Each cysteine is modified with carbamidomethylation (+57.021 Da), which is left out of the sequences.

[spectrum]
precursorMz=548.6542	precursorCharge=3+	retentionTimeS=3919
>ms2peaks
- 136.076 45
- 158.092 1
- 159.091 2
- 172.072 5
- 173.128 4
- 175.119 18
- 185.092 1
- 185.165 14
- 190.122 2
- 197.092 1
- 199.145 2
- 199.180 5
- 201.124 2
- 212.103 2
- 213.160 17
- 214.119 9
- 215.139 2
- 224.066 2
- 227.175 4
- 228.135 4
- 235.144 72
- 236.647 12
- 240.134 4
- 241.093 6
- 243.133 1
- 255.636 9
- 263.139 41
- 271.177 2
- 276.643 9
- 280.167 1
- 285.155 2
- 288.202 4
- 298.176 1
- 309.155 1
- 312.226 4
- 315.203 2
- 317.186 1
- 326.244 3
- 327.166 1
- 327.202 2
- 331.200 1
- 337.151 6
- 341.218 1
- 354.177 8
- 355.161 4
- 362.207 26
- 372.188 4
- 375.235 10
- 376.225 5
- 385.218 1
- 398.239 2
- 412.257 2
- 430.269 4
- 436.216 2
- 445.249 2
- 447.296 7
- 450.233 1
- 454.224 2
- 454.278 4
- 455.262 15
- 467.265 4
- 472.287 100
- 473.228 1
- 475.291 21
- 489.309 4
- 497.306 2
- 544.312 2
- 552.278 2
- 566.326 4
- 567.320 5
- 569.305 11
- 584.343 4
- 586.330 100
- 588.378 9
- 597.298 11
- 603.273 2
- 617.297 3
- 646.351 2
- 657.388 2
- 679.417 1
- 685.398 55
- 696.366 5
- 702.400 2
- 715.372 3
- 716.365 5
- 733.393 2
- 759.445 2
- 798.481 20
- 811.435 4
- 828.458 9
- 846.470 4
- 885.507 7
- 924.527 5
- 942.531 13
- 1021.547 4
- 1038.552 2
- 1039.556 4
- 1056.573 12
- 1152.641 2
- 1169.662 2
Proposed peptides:
1. YVVLINGSLVNPSLR, probability 0.99
Modifications: none | Calculated monoisotopic mass: 1642.9406 Da | Precursor mass error: +0.1 ppm | Bonds covered: 13 of 14 | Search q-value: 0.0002 | Organism: Mycobacterium tuberculosis | Neutral mass: 1642.941 Da | Order not shown by the fragments: Y1-V2
Fragment matches:
- y4, 472.287
- y5, 586.330
- a2, 235.144
- y6, 685.398
- immonium Y, 136.076
- b2, 263.139
- b3, 362.207
- b4, 475.291
- y7, 798.481
- y1, 175.119
- int(VL), 213.160
- y4-17, 455.262
- int(VL-28), 185.165
- y9, 942.531
- y4^2, 236.647
- y10, 1056.573
- y5-17, 569.305
- y3, 375.235
- b8-18, 828.458
- int(VN), 214.119
- b5, 588.378
- a4, 447.296
- y8, 885.507
- int(LI-28), 199.180
- y9-18, 924.527
- int(NG), 172.072
- int(INGS), 372.188
- int(VVL), 312.226
- y4-18, 454.278
- int(SL-28), 173.128
- y10-17, 1039.556
- b8, 846.470
- y2, 288.202
- int(LI), 227.175
- y4-17^2, 228.135
- int(VLI), 326.244
- y2-17, 271.177
- y5-17^2, 285.155
- int(VV), 199.145
- int(LVN), 327.202
- int(NP), 212.103
- int(SL), 201.124
- y11, 1169.662
- y11-17, 1152.641
- b7, 759.445
- int(LING), 398.239
- int(PSL-18), 280.167
- int(PS), 185.092
- int(LIN), 341.218
- y1-17, 158.092
- int(PSL), 298.176

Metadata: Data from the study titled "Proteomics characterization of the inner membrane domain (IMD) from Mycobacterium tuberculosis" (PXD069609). The origin of the sample is Mycobacterium tuberculosis TBR27. The sample: material: inner membrane domain fraction; medium: Middlebrook 7H9 with OADC. Proteolysis was carried out with trypsin. Data acquired on Q Exactive.